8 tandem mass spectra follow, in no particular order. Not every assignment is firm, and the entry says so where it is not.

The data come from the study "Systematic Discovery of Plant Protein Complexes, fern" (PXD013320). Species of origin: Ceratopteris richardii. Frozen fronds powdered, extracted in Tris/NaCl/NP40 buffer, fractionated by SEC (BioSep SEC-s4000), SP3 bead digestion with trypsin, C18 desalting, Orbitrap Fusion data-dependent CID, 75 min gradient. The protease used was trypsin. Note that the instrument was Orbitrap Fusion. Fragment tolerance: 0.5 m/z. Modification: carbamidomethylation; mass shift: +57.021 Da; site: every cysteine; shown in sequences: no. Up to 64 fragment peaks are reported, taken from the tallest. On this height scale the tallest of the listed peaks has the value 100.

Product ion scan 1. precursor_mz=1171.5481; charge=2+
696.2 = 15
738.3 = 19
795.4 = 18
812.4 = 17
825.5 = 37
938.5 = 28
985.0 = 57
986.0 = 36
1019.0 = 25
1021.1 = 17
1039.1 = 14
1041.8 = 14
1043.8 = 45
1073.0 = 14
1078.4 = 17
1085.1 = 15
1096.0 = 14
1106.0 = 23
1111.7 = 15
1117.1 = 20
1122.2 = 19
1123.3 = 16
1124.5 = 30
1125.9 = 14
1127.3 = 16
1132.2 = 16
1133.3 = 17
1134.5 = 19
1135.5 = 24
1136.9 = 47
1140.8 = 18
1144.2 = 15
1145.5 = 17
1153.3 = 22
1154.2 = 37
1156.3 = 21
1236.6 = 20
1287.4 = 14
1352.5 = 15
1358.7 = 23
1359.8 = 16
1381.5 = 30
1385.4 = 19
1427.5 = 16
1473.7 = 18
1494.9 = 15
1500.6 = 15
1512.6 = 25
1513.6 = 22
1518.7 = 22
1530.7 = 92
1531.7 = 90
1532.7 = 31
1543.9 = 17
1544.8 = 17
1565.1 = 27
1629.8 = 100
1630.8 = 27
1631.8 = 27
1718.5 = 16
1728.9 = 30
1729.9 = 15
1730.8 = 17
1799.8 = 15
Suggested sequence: NQDGQAVVGDSFWLSNQYWK, 99%
PTMs: none
Formula: C106H148N28O33
Precursor mass error: +2.3 ppm
Order taken from the database: N1-A6, S11-F12, N16-K20
Marked peaks:
* 738.3 = y5
* 795.4 = b8-NH3
* 812.4 = b8
* 825.5 = y6
* 938.5 = y7
* 1124.5 = y8
* 1358.7 = y10
* 1359.8 = y10 isotope
* 1473.7 = y11
* 1530.7 = y12
* 1531.7 = y12 isotope
* 1629.8 = y13
* 1630.8 = y13 isotope
* 1728.9 = y14
* 1729.9 = y14 isotope

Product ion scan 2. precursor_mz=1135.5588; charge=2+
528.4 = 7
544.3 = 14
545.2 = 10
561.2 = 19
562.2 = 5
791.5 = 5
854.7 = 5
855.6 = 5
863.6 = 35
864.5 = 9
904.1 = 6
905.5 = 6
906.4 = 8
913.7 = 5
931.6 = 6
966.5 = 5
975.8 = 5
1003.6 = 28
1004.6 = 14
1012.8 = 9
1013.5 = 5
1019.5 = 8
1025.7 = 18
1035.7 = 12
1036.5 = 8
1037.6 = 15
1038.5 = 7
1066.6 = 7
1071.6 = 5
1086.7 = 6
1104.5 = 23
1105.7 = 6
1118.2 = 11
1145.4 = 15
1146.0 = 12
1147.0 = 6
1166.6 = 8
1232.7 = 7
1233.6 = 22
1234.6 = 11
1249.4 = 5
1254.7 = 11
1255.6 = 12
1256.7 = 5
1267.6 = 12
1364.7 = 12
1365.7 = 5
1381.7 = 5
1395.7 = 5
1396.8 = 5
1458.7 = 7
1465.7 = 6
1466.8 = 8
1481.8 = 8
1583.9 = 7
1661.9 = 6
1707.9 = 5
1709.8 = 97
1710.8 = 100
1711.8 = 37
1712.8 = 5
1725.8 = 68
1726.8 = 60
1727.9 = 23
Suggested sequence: SLM[Oxidation]NVPFTMETPDLEAAFLK, 75%; else SLMNVPFTM[Oxidation]ETPDLEAAFLK, 10%
Too few site-determining ions to place the modification firmly.
Marked peaks under the best match:
* 544.3 = b5-NH3
* 561.2 = b5
* 562.2 = b5 isotope
* 791.5 = y7
* 906.4 = b8 or y8
* 1003.6 = y9
* 1004.6 = y9 isotope
* 1019.5 = b9-H2O
* 1035.7 = y18++
* 1037.6 = b9
* 1038.5 = b9 isotope
* 1086.7 = y10-H2O
* 1104.5 = y10
* 1105.7 = y10 isotope
* 1166.6 = b10
* 1233.6 = y11
* 1234.6 = y11 isotope
* 1267.6 = b11
* 1364.7 = y12
* 1365.7 = y12 isotope
* 1465.7 = y13
* 1709.8 = y15
* 1710.8 = y15 isotope

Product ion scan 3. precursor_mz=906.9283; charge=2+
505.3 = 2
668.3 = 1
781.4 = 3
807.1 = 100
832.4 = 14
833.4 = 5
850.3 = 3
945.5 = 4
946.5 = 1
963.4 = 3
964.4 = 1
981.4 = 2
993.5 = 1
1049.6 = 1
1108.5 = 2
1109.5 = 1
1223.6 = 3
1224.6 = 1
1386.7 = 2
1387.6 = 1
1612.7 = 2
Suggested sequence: SIPEYDYLPYFYSR, 90%
PTMs: none
Formula: C88H117N17O25
Precursor mass error: +0.8 ppm
Order taken from the database: S1-I2, P3-E4, Y5-D6, P9-R14
Marked peaks:
* 807.1 = y12++
* 832.4 = y6
* 833.4 = y6 isotope
* 850.3 = b7-H2O
* 945.5 = y7
* 946.5 = y7 isotope
* 963.4 = b8-H2O
* 964.4 = b8-H2O isotope
* 981.4 = b8
* 1108.5 = y8
* 1109.5 = y8 isotope
* 1386.7 = y10
* 1387.6 = y10 isotope
* 1612.7 = y12

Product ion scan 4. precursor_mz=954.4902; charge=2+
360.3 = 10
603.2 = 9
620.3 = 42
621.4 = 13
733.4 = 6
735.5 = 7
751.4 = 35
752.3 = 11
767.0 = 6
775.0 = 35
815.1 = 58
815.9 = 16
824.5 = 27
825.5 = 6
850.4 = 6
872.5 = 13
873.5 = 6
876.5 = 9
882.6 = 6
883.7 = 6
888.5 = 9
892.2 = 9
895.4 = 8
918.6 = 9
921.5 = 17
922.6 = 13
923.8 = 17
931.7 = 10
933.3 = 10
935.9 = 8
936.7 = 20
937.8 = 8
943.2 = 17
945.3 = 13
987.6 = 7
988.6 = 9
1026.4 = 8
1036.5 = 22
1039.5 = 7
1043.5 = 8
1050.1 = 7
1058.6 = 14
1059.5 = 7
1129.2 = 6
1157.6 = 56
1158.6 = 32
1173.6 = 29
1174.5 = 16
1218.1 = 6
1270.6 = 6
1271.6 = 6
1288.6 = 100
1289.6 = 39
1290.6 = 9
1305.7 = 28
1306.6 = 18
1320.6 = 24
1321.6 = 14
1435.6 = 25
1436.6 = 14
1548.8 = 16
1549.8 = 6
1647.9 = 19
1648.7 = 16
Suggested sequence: LFVLDFHDAVMPYVNK, 99%
PTMs: none
Formula: C91H134N20O23S
Precursor mass error: +0.4 ppm
Order taken from the database: L1-L4, P12-K16
Marked peaks:
* 360.3 = y3 or b3
* 603.2 = y5-NH3
* 620.3 = y5
* 621.4 = y5 isotope
* 733.4 = y6-H2O
* 735.5 = b6
* 751.4 = y6
* 752.3 = y6 isotope
* 775.0 = y13++ or b13++
* 824.5 = y14++ or b14++
* 850.4 = y7
* 872.5 = b7
* 873.5 = b7 isotope
* 921.5 = y8
* 945.3 = parent-H2O++
* 987.6 = b8
* 1036.5 = y9
* 1058.6 = b9
* 1059.5 = b9 isotope
* 1157.6 = b10
* 1158.6 = b10 isotope
* 1173.6 = y10
* 1174.5 = y10 isotope
* 1270.6 = b11-H2O
* 1288.6 = b11
* 1289.6 = b11 isotope
* 1320.6 = y11
* 1321.6 = y11 isotope
* 1435.6 = y12
* 1436.6 = y12 isotope
* 1548.8 = y13 or b13
* 1647.9 = y14 or b14

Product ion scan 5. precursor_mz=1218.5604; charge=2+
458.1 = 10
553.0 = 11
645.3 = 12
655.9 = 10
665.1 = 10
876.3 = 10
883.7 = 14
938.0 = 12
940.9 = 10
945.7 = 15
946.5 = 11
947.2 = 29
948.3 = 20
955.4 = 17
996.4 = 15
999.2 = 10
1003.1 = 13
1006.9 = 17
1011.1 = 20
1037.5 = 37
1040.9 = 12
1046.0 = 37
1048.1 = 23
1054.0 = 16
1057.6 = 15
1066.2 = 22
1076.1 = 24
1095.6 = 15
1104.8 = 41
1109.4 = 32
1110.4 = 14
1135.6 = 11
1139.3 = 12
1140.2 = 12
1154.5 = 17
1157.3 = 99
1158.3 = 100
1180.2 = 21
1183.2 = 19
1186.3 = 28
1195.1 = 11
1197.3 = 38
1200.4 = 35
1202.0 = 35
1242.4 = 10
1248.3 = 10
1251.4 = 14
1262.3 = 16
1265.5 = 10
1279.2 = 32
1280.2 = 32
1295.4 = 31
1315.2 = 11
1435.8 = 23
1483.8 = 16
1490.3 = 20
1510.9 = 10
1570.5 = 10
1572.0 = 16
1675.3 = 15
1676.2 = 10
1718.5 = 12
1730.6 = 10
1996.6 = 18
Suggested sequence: DTLQEM[Oxidation]GFQGGVPITEEFFM[Oxidation]K, 90%
PTMs: oxidation on M6 and oxidation on M20
Formula: C108H162N24O36S2
Precursor mass error: +1.5 ppm
Order taken from the database: D1-L3, E5-Q9, P13-I14, T15-K21
Marked peaks:
* 458.1 = b4
* 947.2 = y7
* 948.3 = y7 isotope
* 1048.1 = b9-H2O
* 1054.0 = y18++
* 1066.2 = b9
* 1139.3 = y9-H2O
* 1157.3 = y9
* 1180.2 = b11
* 1262.3 = b12-NH3
* 1279.2 = b12
* 1280.2 = b12 isotope

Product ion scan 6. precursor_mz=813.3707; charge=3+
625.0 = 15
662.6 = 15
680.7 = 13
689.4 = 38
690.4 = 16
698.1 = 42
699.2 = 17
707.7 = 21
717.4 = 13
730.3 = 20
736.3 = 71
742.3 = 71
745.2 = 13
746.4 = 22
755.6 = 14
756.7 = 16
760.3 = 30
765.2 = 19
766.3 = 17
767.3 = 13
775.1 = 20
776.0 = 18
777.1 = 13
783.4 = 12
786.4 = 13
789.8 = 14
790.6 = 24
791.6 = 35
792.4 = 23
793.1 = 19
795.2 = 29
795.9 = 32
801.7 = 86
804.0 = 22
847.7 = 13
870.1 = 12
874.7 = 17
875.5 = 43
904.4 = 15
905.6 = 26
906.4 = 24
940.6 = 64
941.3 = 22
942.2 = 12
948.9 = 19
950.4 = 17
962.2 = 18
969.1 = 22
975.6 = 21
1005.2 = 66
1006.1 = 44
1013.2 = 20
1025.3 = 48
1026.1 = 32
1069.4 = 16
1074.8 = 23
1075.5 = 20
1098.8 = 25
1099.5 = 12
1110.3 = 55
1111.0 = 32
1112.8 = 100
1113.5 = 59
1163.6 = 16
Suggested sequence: LTSQEMEEIEEFFHADAAAGGR, 90%
PTMs: none
Formula: C104H156N28O38S
Precursor mass error: +1.9 ppm
Order taken from the database: L1-T2, S3-Q4, M6-I9, E11-D16, G20-R22
Marked peaks:
* 625.0 = y12++
* 689.4 = y13++
* 742.3 = y20+++
* 940.6 = y17++
* 969.1 = b16++
* 1005.2 = y18++
* 1075.5 = b19++
* 1112.8 = y20++

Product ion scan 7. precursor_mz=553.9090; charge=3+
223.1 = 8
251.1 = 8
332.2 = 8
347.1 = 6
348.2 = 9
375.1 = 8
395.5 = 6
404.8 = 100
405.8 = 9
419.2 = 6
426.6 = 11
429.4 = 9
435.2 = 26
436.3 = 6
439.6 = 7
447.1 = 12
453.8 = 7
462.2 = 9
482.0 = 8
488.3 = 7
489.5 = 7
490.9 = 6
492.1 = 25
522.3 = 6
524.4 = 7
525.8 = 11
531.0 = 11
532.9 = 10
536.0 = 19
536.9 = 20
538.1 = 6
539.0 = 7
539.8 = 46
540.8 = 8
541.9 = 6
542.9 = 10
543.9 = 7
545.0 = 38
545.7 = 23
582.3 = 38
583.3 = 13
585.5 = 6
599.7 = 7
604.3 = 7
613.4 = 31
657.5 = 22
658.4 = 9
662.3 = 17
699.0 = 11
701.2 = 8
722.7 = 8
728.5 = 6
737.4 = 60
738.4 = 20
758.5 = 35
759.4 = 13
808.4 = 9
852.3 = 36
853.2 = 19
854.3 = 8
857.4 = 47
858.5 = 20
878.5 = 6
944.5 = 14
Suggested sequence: DACDKFDPEFYPR, 99%
PTMs: only the fixed ones
Formula: C74H102N18O24S
Precursor mass error: +1.0 ppm
Order taken from the database: D1-A2, F6-D7, P8-E9, Y11-R13
Marked peaks:
* 347.1 = b3
* 404.8 = y6++
* 426.6 = b7++
* 435.2 = y3
* 436.3 = y3 isotope
* 462.2 = y7++ or b4
* 492.1 = y11+++
* 536.0 = y8++
* 539.8 = b9++
* 582.3 = y4
* 583.3 = y4 isotope
* 599.7 = y9++
* 604.3 = b10-H2O++
* 613.4 = b10++
* 657.5 = y10++
* 737.4 = y11++ or b6
* 808.4 = y6
* 852.3 = b7
* 853.2 = b7 isotope

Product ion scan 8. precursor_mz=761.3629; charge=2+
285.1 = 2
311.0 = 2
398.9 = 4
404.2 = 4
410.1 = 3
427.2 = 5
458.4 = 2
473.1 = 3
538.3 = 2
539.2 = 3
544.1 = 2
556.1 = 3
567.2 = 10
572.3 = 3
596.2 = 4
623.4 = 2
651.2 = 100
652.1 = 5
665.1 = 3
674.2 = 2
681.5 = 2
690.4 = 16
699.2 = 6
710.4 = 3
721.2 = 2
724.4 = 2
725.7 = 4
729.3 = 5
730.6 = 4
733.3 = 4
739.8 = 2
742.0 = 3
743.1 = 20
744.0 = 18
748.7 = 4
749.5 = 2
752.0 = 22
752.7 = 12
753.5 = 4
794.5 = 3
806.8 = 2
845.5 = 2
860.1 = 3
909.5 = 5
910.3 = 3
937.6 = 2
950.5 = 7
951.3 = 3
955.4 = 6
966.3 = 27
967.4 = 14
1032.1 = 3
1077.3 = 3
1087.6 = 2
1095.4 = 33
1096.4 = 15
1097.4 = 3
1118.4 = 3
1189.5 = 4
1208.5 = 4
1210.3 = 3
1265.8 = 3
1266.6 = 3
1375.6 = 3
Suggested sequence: AANGLEGDNIYAGEK, 99%
PTMs: none
Formula: C64H100N18O25
Precursor mass error: +0.4 ppm
Order taken from the database: N3-G4, D8-I10, G13-E14
Marked peaks:
* 404.2 = y4
* 410.1 = b5-NH3
* 427.2 = b5
* 538.3 = b6-H2O
* 539.2 = b6-NH3
* 556.1 = b6
* 567.2 = y5
* 596.2 = b7-NH3
* 690.4 = y13++
* 710.4 = b8-H2O
* 752.0 = parent-H2O++
* 909.5 = y8
* 910.3 = y8 isotope
* 955.4 = b10
* 966.3 = y9
* 967.4 = y9 isotope
* 1095.4 = y10
* 1096.4 = y10 isotope
* 1118.4 = b11
* 1189.5 = b12
* 1208.5 = y11
* 1375.6 = b14